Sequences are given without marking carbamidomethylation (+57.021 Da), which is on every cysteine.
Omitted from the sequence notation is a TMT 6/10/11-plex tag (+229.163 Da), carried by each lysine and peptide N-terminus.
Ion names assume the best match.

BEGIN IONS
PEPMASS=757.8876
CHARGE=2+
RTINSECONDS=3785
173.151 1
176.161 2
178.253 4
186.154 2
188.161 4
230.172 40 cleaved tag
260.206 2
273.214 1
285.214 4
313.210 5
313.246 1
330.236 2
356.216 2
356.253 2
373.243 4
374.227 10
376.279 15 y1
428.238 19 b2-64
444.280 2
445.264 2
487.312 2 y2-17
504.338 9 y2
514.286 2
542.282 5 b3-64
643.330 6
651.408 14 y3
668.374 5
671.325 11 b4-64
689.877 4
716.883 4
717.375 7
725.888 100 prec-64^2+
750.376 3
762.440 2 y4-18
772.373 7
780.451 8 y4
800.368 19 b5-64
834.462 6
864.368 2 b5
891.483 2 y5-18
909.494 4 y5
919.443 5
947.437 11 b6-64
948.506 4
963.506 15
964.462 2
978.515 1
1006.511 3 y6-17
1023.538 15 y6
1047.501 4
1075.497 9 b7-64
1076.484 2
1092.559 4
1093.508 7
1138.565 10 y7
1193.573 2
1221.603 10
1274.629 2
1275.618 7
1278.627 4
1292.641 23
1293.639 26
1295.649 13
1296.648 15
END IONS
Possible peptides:
1. M[Oxidation]DNEEFQK	firm
PTMs: oxidation on M1 | Chemical formula: C59[13C]8H105N13[15N]2O22S | Mass error: +7.8 ppm | Intensity explained: 56% | Protein match: t-SNARE coiled-coil homology domain-containing protein (Dhaf_2019, B8FRE1) | Precursor neutral mass: 1513.761 Da

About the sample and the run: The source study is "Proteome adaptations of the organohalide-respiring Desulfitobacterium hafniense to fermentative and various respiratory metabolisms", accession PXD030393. The sample comes from Desulfitobacterium hafniense DCB-2. Sample conditions: strain: DCB-2; material: cells; extract: OFF-Gel peptide fraction; fraction: 01. Enzymatic digestion was performed using trypsin. Spectra from Orbitrap Fusion Lumos, fragmentation method HCD.